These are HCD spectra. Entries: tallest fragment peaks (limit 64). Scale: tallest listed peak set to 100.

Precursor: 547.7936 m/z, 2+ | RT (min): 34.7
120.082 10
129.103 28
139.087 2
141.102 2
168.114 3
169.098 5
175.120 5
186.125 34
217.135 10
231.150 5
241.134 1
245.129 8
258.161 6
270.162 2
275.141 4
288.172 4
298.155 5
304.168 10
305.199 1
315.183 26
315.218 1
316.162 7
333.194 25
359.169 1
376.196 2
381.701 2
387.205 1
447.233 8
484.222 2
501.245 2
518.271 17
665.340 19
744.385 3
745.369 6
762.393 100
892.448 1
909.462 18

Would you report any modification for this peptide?
The answer is no.

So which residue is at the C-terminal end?
Arginine (R)

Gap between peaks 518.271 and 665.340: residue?
A gap of 147.069 fits phenylalanine (F), residue mass 147.068.

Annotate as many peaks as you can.
- 120.082: Imm-F
- 168.114: b2-H2O
- 169.098: b2-NH3
- 175.120: y1
- 186.125: b2
- 217.135: internal FP-CO
- 245.129: internal FP
- 305.199: a3
- 315.183: b3-H2O
- 333.194: b3
- 359.169: y3-NH3
- 376.196: y3
- 381.701: y7^2
- 387.205: internal PFAA
- 447.233: y4
- 501.245: y5-NH3
- 518.271: y5
- 665.340: y6
- 744.385: y7-H2O
- 745.369: y7-NH3
- 762.393: y7
- 909.462: y8

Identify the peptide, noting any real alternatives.
GKFPFAANSR (0.99)

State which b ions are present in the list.
b2 and b3.

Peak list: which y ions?
y1, y3, y4, y5, y6, y7 and y8.

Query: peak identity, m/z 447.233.
Ion: y4. m/z: 447.233. Corresponds to the last 4 residues (ANSR), charge 1+.